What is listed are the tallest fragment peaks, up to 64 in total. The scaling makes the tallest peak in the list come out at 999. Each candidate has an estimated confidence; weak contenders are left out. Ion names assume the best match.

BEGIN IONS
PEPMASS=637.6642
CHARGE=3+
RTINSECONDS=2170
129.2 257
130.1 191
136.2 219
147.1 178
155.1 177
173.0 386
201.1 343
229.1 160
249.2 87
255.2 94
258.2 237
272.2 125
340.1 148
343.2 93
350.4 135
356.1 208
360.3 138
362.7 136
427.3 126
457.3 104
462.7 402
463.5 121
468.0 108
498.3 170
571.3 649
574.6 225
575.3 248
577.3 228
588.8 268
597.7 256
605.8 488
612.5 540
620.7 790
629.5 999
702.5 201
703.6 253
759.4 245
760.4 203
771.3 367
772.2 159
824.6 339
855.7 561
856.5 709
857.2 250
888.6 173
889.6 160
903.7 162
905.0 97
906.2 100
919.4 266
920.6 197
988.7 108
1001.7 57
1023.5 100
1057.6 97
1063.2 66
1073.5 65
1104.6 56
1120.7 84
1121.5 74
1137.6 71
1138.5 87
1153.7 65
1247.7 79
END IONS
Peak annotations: 147.1 y1 +K, 575.3 y5, 759.4 y7 +AL, 888.6 y8 +E, 1247.7 y11 +MEV, 702.5 y12^2 +R, 771.3 y13^2 +H, 855.7 y15^2 +GL, 571.3 y15^3, 201.1 b2 +AE, 258.2 b3 +G, 462.7 b8^2, 1023.5 b9 +V, 612.5 b11^2 +EA, 129.2 y1-H2O, 229.1 y2-NH3, 824.6 b15-H2O^2, 173.0 a2, 343.2 a4
Proposed peptide: AEGLHRMEVEALNNTVK
Match confidence: confident, 99%
Formula: C80H135N25O27S
Error: +1.5 ppm
Protein: Family with sequence similarity 184, member A (Fam184a, E9PW83)
Organism: Mus musculus
Order not fixed by the main ion series: A1-E2, M7-E8, N13-V16

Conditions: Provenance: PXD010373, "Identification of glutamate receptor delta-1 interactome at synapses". Sample source (organism): Mus musculus. The study maps proteins that bind the glutamate receptor delta-1 (GluD1) at developing synapses, to explain how it organises inhibitory synapses. GluD1 was immunoprecipitated from synaptic membrane fractions of postnatal day 15 mouse brains in three independent replicates, each compared with a control pull-down using total rabbit IgG. Experimental condition: strain: Swiss; material: brain synaptic membrane fraction; time: postnatal day 15; extract: immunoprecipitation, on-bead tryptic digest. Proteins were digested with trypsin. The instrument in this experiment was Orbitrap Fusion Lumos; ions were fragmented by HCD. Fragment masses are of low resolution, good to about 0.5 m/z.